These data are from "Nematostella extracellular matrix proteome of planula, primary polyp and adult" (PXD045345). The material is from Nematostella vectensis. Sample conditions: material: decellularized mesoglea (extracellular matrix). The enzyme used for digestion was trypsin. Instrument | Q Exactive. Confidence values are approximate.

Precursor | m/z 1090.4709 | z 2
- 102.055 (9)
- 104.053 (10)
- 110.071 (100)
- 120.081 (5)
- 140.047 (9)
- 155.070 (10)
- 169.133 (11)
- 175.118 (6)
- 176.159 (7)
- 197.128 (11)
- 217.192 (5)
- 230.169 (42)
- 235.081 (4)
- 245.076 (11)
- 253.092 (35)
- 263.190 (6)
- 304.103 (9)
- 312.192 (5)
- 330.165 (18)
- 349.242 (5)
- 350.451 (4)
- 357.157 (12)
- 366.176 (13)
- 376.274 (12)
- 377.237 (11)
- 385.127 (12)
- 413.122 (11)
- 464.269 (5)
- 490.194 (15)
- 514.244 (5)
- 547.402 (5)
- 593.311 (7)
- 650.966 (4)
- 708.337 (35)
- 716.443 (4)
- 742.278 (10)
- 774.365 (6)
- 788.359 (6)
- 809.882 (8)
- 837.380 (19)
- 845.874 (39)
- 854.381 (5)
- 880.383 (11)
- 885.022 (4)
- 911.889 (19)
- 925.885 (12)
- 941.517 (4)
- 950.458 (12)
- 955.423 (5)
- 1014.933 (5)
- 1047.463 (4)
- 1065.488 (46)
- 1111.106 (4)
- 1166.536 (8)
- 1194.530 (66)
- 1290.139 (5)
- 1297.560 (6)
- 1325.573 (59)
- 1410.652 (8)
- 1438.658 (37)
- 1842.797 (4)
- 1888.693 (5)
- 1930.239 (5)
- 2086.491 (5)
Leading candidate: (+229.16)-FSEDEIDEMLHDC(+57.02)PVD
P(correct): 0.99
Close rivals: none
Modified residues: a TMT 6/10/11-plex tag on the N-terminus and carbamidomethylation on C13
Backbone bonds with an ion: 13 of 15
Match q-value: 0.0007
Protein match: EF-hand domain-containing protein (NEMVEDRAFT_v1g163008, A7RUX1)
Location: 134-149
Peptide ends: one end was not made by the enzyme
Labelled peaks: E immonium (102.06), M immonium (104.05), H immonium (110.07), F immonium (120.08), int PV-CO (169.13), int PV (197.13), whole tag (230.17), int ED (245.08), int HD (253.09), y3 (330.17), a1 (349.24), int C(+57.02)PV (357.16), int LHD (366.18), b1 (377.24), int HDC(+57.02) (413.12), b2 (464.27), y4 (490.19), b3 (593.31), b4 (708.34), y6 (742.28), b11^2 (788.36), b5 (837.38), b12^2 (845.87), b13^2 (925.89), b6 (950.46), b7 (1065.49), a8 (1166.54), b8 (1194.53), b9 (1325.57), a10 (1410.65), b10 (1438.66)